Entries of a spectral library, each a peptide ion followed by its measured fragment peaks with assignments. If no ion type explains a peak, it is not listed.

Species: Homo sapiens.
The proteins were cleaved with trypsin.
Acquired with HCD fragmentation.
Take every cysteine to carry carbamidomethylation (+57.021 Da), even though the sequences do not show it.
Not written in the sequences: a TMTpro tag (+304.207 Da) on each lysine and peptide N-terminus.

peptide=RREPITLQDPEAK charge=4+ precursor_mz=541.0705
	mz:820.456 int:8 (b11^2+)
	mz:748.450 int:13 (y4)
	mz:707.408 int:100 (b9^2+)
	mz:698.895 int:24 (b9-17^2+)
	mz:698.403 int:4 (b9-18^2+)
	mz:651.398 int:17 (y3)
	mz:649.895 int:17 (b8^2+)
	mz:641.382 int:5 (b8-17^2+)
	mz:633.387 int:13 (y3-18)
	mz:585.866 int:12 (b7^2+)
	mz:547.307 int:4 (b11^3+)
	mz:529.324 int:8 (b6^2+)
	mz:522.355 int:57 (y2)
	mz:520.811 int:6 (b6-17^2+)
	mz:520.319 int:8 (b6-18^2+)
	mz:504.292 int:3 (b10^3+)
	mz:471.941 int:62 (b9^3+)
	mz:470.287 int:3 (b5-17^2+)
	mz:451.318 int:43 (y1)
	mz:433.599 int:6 (b8^3+)
	mz:374.729 int:10 (y4^2+)
	mz:365.724 int:6 (y4-18^2+)
	mz:353.219 int:3 (b6^3+)
	mz:309.212 int:6 (b2^2+)
	mz:305.213 int:7 (cleaved tag)
	mz:227.102 int:12 (int. EP)
	mz:213.087 int:3 (int. DP)
	mz:199.107 int:12 (int. EP-28)
	mz:185.091 int:3 (int. DP-28)
Posterior probability: 0.99

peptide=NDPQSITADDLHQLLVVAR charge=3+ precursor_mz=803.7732
	mz:1451.795 int:17 (y13 iso1)
	mz:1450.793 int:13 (y13)
	mz:935.575 int:19 (y8)
	mz:846.424 int:12 (b5)
	mz:828.413 int:11 (b5-18)
	mz:798.515 int:24 (y7)
	mz:759.393 int:13 (b4)
	mz:670.457 int:20 (y6)
	mz:557.375 int:10 (y5)
	mz:534.282 int:68 (b2)
	mz:419.255 int:10 (b1)
	mz:305.214 int:43 (cleaved tag)
	mz:246.155 int:10 (y2)
	mz:175.119 int:100 (y1)
	mz:158.092 int:13 (y1-17)
Posterior probability: 0.99

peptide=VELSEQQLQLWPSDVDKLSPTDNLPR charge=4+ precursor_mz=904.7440
	mz:1472.824 int:5 (b10)
	mz:1444.841 int:5 (y10)
	mz:1359.739 int:7 (b9)
	mz:1231.683 int:11 (b8)
	mz:1193.139 int:7 (y18^2+)
	mz:1184.628 int:8 (y18-17^2+)
	mz:1129.109 int:13 (y17^2+)
	mz:1118.597 int:22 (b7)
	mz:1072.566 int:38 (y16^2+)
	mz:1012.539 int:8 (y9)
	mz:990.540 int:28 (b6)
	mz:979.526 int:100 (y15^2+)
	mz:962.546 int:5 (a6)
	mz:931.000 int:9 (y14^2+)
	mz:899.455 int:19 (y8)
	mz:862.482 int:47 (b5)
	mz:844.472 int:10 (b5-18)
	mz:829.968 int:14 (y12^2+)
	mz:812.423 int:21 (y7)
	mz:733.440 int:39 (b4)
	mz:722.923 int:17 (y10^2+)
	mz:715.429 int:19 (b4-18)
	mz:653.354 int:5 (y15^3+)
	mz:646.408 int:54 (b3)
	mz:533.324 int:36 (b2)
	mz:499.297 int:38 (y4)
	mz:404.282 int:21 (b1)
	mz:370.208 int:7 (int. QQL)
	mz:345.140 int:6 (int. SEQ)
	mz:305.214 int:7 (cleaved tag)
	mz:300.118 int:6 (int. PSD)
	mz:272.171 int:10 (y2)
	mz:258.108 int:8 (int. EQ)
	mz:257.124 int:11 (int. QQ)
	mz:255.145 int:7 (y2-17)
	mz:242.149 int:20 (int. QL)
	mz:240.097 int:17 (int. EQ-18)
	mz:217.082 int:7 (int. SE)
	mz:214.155 int:9 (int. QL-28)
	mz:199.071 int:6 (int. SE-18)
	mz:175.119 int:6 (y1)
	mz:159.091 int:22 (imm(W))
Posterior probability: 0.99

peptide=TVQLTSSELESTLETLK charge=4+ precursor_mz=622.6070
	mz:1150.624 int:9 (b8)
	mz:1095.656 int:3 (y7)
	mz:1077.643 int:3 (y7-18)
	mz:1003.574 int:4 (b7-18)
	mz:934.552 int:6 (b6)
	mz:916.540 int:3 (b6-18)
	mz:907.576 int:6 (y5)
	mz:847.518 int:13 (b5)
	mz:829.508 int:3 (b5-18)
	mz:794.491 int:19 (y4)
	mz:776.481 int:10 (y4-18)
	mz:746.470 int:32 (b4)
	mz:665.449 int:31 (y3)
	mz:633.387 int:92 (b3)
	mz:605.392 int:7 (a3)
	mz:564.402 int:38 (y2)
	mz:505.328 int:51 (b2)
	mz:487.318 int:7 (b2-18)
	mz:477.334 int:5 (a2)
	mz:459.207 int:3 (int. SELE)
	mz:451.318 int:100 (y1)
	mz:406.261 int:33 (b1)
	mz:330.165 int:4 (int. SEL)
	mz:312.155 int:4 (int. SEL-18)
	mz:305.213 int:6 (cleaved tag)
	mz:304.114 int:5 (int. SSE)
	mz:286.103 int:7 (int. SSE-18)
	mz:282.705 int:3 (y2^2+)
	mz:243.133 int:13 (int. EL)
	mz:225.123 int:4 (int. EL-18)
	mz:217.081 int:9 (int. SE)
	mz:215.138 int:13 (int. LT)
	mz:199.071 int:7 (int. SE-18)
	mz:197.128 int:9 (int. LT-18)
	mz:189.086 int:5 (int. TS)
	mz:187.144 int:15 (int. LT-28)
	mz:171.076 int:9 (int. TS-18)
Posterior probability: 0.99

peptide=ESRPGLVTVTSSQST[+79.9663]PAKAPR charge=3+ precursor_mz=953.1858
	mz:1816.967 int:32 (b15-98)
	mz:1646.897 int:3 (b13)
	mz:1618.906 int:3 (a13)
	mz:1258.170 int:4 (b18^2+)
	mz:1026.644 int:2 (y7-98)
	mz:947.179 int:18 (precursor-18^3+)
	mz:943.597 int:25 (y6)
	mz:927.519 int:3 (b6-17)
	mz:926.527 int:49 (b6-18)
	mz:920.524 int:100 (precursor-98^3+)
	mz:908.987 int:13 (b15-98^2+)
	mz:908.516 int:6 (y15-98^2+)
	mz:867.468 int:3 (b14^2+)
	mz:823.952 int:6 (b13^2+)
	mz:814.435 int:3 (b5-17)
	mz:716.408 int:4 (b11^2+)
	mz:677.388 int:6 (b3)
	mz:672.435 int:3 (int. PAKA)
	mz:660.362 int:5 (b3-17)
	mz:572.833 int:3 (b8^2+)
	mz:472.303 int:70 (y6^2+)
	mz:434.255 int:7 (b1)
	mz:388.258 int:3 (y4^2+)
	mz:343.208 int:12 (y3)
	mz:305.214 int:5 (cleaved tag)
	mz:272.171 int:15 (y2)
	mz:268.165 int:3 (int. PGL)
	mz:255.144 int:4 (y2-17)
	mz:175.119 int:7 (y1)
	mz:155.081 int:2 (int. PG)
Posterior probability: 0.99

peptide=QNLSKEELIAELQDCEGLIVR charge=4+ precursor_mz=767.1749
	mz:1402.693 int:11 (y12)
	mz:1331.655 int:10 (y11)
	mz:1202.616 int:16 (y10)
	mz:1089.531 int:40 (y9)
	mz:1072.505 int:18 (y9-17)
	mz:1071.521 int:5 (y9-18)
	mz:989.076 int:6 (b12^2+)
	mz:961.473 int:58 (y8)
	mz:932.535 int:33 (b11^2+)
	mz:868.014 int:27 (b10^2+)
	mz:846.447 int:49 (y7)
	mz:832.495 int:31 (b9^2+)
	mz:778.424 int:15 (int. SKEE)
	mz:775.953 int:94 (b8^2+)
	mz:747.429 int:5 (b4)
	mz:719.411 int:100 (b7^2+)
	mz:691.392 int:6 (int. KEE)
	mz:686.417 int:19 (y6)
	mz:660.398 int:15 (b3)
	mz:654.891 int:23 (b6^2+)
	mz:649.382 int:12 (int. SKE)
	mz:590.369 int:32 (b5^2+)
	mz:562.350 int:5 (int. KE)
	mz:557.375 int:39 (y5)
	mz:547.314 int:57 (b2)
	mz:536.264 int:6 (y9-18^2+)
	mz:520.339 int:5 (int. SK)
	mz:502.329 int:8 (int. SK-18)
	mz:500.353 int:6 (y4)
	mz:462.127 int:5 (int. DCEG)
	mz:433.271 int:18 (b1)
	mz:387.270 int:15 (y3)
	mz:347.101 int:10 (int. CEG)
	mz:314.170 int:5 (int. IAE)
	mz:305.213 int:12 (cleaved tag)
	mz:276.064 int:5 (int. DC)
	mz:274.187 int:16 (y2)
	mz:259.092 int:7 (int. EE)
	mz:257.160 int:6 (y2-17)
	mz:242.149 int:5 (int. LQ)
	mz:201.086 int:10 (int. AE)
	mz:175.119 int:29 (y1)
	mz:158.092 int:6 (y1-17)
Posterior probability: 0.99